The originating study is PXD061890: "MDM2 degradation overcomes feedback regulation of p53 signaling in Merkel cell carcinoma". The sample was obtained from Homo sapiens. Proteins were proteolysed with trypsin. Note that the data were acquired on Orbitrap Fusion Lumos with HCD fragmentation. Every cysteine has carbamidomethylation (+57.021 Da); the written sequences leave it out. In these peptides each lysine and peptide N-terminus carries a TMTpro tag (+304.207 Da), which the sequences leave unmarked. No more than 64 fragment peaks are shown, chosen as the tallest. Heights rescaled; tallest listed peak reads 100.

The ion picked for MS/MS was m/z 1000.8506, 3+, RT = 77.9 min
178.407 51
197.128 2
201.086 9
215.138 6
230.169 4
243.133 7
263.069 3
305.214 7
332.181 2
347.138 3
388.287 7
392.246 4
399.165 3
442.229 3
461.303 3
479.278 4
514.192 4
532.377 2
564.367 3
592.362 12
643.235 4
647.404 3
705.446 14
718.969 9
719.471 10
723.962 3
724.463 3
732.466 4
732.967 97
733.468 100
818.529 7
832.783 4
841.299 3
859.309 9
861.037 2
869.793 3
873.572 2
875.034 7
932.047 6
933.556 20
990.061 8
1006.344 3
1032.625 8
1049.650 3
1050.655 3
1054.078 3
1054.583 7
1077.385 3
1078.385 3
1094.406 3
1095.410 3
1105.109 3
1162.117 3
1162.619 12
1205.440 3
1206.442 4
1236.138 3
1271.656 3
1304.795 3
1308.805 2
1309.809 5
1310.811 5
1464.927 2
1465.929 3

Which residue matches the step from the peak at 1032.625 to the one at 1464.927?
A residue mass of 432.302, that of lysine (K) with a TMTpro tag, matches the observed gap of 432.302.

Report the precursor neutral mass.
2999.530 Da, obtained as 3 × (m/z − 1.00728).

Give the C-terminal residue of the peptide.
The residue is alanine (A).

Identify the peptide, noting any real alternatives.
SSILLDVKPWDDETDM[+15.9949]AQLEA (confidence 99%)

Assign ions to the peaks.
201.086: y2-18, 305.214: intact tag, 332.181: y3, 347.138: int(M[+15.9949]AQ), 392.246: b1, 399.165: int(PWD), 442.229: y4-18, 479.278: b2, 514.192: int(PWDD), 564.367: a3, 592.362: b3, 643.235: int(PWDDE), 647.404: int(DVK), 705.446: b4, 723.962: b8-18^2+, 724.463: b8-18^2+ M+1, 732.967: b8^2+, 733.468: b8^2+ M+1, 818.529: b5, 932.047: b11^2+, 933.556: b6, 1032.625: b7, 1054.078: b13^2+, 1162.117: b15^2+, 1464.927: b8, 1465.929: b8 M+1

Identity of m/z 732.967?
Assignment for m/z 732.967: b8^2+, i.e. the first 8 residues (SSILLDVK), charge 2+.

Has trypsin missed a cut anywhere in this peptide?
Zero missed sites.

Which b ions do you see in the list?
b1, b2, b3, b4, b5, b6, b7, b8, b11, b13 and b15.